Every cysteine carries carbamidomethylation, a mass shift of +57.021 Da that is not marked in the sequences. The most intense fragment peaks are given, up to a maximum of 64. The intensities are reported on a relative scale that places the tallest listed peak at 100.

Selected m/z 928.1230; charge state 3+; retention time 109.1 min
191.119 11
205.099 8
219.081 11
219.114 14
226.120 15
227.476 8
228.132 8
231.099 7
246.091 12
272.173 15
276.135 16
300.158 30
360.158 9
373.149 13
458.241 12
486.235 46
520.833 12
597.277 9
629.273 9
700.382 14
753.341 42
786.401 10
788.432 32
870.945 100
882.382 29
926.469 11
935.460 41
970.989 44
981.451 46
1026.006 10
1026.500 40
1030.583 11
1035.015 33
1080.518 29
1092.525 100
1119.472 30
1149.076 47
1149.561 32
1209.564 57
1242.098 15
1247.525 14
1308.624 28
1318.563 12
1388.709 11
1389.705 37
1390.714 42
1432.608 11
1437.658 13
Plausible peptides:
* LGEWLDQAEPEDDEDARVIELIAR (confidence 0.90)
Mods: none | Elemental formula: C120H188N32O44 | Monoisotopic mass: 2781.3457 Da | Error: +0.5 ppm | Matched intensity: 47% | Bond coverage: 9 of 23 | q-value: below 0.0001 | Species: Paracoccus denitrificans | Order taken from the database: L1-E3, P10-D12, D13-D15, A16-R24
Peak labels:
ion	m/z
y9²⁺	520.833
y12²⁺	700.382
y15²⁺	870.945
y16²⁺	935.460
y17²⁺	970.989
y18²⁺	1035.015
y19²⁺	1092.525
y20²⁺	1149.076
y21²⁺	1242.098
b3	300.158
b4	486.235
y16-H2O²⁺	926.469
y18-H2O²⁺	1026.006
y18-NH3²⁺	1026.500
a4	458.241
int GEW	373.149
Probable co-eluting peptide: GMETEVEVVEGMQFDR, 2+, precursor 928.41. Ions: y6 753.341, y7 882.382, y8 981.451, y9 1080.518, y10 1209.564, y11 1308.624

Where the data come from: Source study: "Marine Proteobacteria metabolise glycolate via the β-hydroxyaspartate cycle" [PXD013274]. Organism of origin: Paracoccus denitrificans PD1222. Experimental condition: strain: PD1222; material: cells; time: mid-exponential phase; extract: SDS lysate, tryptic peptides (SP3). Enzyme: trypsin. Data were collected on Q Exactive.